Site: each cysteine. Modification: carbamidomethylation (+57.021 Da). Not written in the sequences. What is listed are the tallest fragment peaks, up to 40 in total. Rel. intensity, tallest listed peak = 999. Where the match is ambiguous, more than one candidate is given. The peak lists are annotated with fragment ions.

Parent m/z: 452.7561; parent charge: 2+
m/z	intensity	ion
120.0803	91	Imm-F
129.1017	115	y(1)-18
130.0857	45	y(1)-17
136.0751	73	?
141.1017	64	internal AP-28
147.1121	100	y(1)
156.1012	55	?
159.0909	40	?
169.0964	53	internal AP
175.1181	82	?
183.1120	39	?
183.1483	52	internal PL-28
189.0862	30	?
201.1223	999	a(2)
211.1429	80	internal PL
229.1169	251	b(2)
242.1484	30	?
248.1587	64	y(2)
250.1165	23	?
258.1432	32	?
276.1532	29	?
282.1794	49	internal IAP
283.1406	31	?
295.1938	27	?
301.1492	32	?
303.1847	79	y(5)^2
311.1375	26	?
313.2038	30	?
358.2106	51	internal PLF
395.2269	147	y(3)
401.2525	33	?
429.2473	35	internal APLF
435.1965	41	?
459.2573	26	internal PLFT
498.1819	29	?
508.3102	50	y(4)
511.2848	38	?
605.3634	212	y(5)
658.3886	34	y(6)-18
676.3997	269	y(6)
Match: DIAPLFTK, confident, 99%
Formula: C43H69N9O12 | Monoisotopic mass: 903.5066 Da | Cleavages seen: 6 of 7 | Organism: Mus musculus | Observed mass: 903.498 Da

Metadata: Sample origin: Mus musculus. Digestion protease: trypsin. The fragmentation method was HCD, and the measurements were made on Q Exactive HF.